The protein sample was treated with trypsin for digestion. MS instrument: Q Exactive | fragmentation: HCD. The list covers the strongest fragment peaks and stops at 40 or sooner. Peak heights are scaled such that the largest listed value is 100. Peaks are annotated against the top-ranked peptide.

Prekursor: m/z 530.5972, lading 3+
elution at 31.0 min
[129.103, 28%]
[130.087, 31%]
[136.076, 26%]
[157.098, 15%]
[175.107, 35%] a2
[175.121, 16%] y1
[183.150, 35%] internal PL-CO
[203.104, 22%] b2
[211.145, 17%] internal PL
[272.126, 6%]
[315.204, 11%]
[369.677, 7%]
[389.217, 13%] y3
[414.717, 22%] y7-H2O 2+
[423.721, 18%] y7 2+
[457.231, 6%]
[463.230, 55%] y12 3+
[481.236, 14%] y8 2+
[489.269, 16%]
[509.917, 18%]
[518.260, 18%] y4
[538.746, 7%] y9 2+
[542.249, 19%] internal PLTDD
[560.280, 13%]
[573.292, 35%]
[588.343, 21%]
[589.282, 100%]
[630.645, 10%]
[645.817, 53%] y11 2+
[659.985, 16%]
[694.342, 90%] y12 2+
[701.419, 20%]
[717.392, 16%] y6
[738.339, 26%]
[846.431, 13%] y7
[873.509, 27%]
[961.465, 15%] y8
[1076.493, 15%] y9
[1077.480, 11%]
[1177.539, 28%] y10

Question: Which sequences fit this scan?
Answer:
1) TTPLTDDEKAEVDR	highly likely